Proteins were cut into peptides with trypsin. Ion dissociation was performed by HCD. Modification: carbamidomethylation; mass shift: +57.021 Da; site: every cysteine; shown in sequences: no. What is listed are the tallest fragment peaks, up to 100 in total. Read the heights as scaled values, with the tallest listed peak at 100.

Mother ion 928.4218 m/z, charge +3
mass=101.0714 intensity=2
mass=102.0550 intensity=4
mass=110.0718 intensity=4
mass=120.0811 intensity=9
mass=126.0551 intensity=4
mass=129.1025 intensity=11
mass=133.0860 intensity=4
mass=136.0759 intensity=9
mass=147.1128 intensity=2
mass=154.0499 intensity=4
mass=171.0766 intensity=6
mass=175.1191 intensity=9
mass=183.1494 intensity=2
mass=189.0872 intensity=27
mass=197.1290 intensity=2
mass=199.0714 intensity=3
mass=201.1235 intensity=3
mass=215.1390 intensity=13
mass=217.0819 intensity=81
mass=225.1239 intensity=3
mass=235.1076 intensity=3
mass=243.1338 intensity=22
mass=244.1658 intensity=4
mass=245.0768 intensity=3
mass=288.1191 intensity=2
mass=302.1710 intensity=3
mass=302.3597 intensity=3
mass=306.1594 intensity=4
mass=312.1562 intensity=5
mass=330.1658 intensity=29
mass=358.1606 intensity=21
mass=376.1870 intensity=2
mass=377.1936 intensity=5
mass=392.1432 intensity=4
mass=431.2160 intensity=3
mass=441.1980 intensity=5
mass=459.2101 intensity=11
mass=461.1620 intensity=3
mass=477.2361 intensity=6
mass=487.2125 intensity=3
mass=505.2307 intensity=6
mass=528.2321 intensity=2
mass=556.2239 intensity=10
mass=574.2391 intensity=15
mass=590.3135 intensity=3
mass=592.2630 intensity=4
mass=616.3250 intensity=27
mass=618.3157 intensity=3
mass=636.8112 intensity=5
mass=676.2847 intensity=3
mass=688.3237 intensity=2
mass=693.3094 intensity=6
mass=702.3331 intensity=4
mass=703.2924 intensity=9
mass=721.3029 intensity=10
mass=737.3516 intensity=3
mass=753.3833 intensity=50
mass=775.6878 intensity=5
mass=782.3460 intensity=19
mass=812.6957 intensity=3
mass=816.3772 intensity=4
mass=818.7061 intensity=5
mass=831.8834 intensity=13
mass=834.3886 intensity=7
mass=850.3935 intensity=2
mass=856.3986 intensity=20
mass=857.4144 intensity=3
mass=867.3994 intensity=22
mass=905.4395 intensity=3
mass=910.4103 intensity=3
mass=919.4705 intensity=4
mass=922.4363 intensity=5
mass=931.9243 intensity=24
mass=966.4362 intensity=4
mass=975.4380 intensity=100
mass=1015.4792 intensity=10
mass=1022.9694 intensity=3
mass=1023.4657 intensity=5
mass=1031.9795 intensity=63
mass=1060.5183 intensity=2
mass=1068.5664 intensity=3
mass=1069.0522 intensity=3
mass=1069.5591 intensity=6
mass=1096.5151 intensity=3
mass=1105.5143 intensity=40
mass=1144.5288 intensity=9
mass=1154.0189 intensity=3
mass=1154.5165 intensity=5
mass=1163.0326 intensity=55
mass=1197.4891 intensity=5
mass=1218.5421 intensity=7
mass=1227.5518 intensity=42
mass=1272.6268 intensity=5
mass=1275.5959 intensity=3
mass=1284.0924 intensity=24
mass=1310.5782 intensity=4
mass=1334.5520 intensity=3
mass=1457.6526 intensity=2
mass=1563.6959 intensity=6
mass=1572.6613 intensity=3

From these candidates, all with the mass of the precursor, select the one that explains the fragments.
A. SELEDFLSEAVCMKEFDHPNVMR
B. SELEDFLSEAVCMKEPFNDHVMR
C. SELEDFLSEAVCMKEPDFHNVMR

SELEDFLSEAVCMKEFDHPNVMR, listed as A.

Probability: 0.99
Annotation:
102.0550 imm. E
110.0718 imm. H
120.0811 imm. F
175.1191 y1
189.0872 a2
199.0714 b2-H2O
201.1235 int. LS
215.1390 int. EL-CO
217.0819 b2
225.1239 int. EL-H2O
243.1338 int. EL
245.0768 int. ED
288.1191 int. SEA
302.1710 a3
306.1594 y2
312.1562 b3-H2O
330.1658 b3
358.1606 int. LED
376.1870 int. DFL
377.1936 y6²⁺
392.1432 int. EDF
431.2160 a4
441.1980 b4-H2O
459.2101 b4
477.2361 int. FLSE
505.2307 int. LEDF
556.2239 b5-H2O
574.2391 b5
616.3250 y5
636.8112 y10²⁺
693.3094 a6
702.3331 y11²⁺
703.2924 b6-H2O
721.3029 b6
753.3833 y6
782.3460 y12²⁺
816.3772 b7-H2O
818.7061 y20³⁺
831.8834 y13²⁺
834.3886 b7
850.3935 y7-H2O
856.3986 y21³⁺
867.3994 y14²⁺
931.9243 y15²⁺
966.4362 y16-H2O²⁺
975.4380 y16²⁺
1015.4792 y8
1022.9694 y17-H2O²⁺
1023.4657 y17-NH3²⁺
1031.9795 y17²⁺
1096.5151 y18-H2O²⁺
1105.5143 y18²⁺
1144.5288 y9
1154.0189 y19-H2O²⁺
1154.5165 y19-NH3²⁺
1163.0326 y19²⁺
1218.5421 y20-H2O²⁺
1227.5518 y20²⁺
1272.6268 y10
1284.0924 y21²⁺
1563.6959 y12